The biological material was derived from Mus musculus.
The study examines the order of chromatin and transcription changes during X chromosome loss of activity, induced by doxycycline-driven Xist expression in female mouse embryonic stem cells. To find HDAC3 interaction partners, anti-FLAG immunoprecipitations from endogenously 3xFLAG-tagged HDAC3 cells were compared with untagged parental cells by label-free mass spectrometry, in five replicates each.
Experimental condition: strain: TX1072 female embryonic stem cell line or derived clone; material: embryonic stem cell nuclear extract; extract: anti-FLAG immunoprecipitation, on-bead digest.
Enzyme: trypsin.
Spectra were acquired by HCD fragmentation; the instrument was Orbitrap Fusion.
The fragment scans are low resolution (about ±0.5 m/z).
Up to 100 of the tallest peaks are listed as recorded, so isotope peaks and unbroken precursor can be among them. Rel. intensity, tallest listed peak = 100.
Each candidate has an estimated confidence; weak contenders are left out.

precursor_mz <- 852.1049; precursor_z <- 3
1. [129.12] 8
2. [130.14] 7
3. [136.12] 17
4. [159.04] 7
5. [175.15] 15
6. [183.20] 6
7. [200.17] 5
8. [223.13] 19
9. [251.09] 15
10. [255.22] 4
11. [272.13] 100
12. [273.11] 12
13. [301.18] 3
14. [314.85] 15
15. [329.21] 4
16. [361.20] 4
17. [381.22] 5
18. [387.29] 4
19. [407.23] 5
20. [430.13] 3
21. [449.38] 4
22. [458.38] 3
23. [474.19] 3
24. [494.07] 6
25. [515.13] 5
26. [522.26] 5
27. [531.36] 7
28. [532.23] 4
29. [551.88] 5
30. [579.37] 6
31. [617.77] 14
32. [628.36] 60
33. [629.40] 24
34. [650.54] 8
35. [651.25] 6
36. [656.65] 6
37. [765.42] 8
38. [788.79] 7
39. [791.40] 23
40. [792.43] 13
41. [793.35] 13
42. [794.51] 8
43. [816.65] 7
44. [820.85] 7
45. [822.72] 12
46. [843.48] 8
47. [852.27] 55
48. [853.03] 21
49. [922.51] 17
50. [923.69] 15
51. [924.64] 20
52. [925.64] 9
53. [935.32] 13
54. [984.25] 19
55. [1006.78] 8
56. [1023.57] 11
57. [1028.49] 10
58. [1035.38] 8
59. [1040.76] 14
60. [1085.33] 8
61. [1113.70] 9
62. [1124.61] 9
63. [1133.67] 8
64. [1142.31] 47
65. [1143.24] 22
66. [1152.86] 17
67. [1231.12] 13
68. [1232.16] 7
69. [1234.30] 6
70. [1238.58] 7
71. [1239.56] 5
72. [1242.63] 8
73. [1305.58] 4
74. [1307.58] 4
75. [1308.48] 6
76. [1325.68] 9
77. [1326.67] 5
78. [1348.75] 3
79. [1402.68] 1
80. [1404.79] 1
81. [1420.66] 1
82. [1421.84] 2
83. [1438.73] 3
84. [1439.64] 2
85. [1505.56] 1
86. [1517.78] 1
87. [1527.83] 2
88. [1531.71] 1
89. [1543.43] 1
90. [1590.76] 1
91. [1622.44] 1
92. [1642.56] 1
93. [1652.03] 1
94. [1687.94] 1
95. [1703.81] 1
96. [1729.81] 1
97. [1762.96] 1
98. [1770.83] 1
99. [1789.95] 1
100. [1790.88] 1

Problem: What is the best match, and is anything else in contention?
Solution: HIGVDETYLFESEGLVLHKDPR
Confidence in the match: 0.99

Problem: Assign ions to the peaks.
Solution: 175.15 -> y1, 272.13 -> y2, 387.29 -> y3, 515.13 -> y4, 765.42 -> y6, 1152.86 -> y20^2+, 251.09 -> b2, 407.23 -> b4, 522.26 -> b5, 651.25 -> b6, 458.38 -> b8^2+, 1028.49 -> b9, 1142.31 -> b20^2+, 255.22 -> y2-NH3, 223.13 -> a2, 136.12 -> immonium Y

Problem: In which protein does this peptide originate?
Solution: GAS2-like protein 3 (Gas2l3, Q3UWW6), residues 136 to 157.

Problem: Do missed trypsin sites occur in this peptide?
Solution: The enzyme failed to cut after K19, giving a count of 1.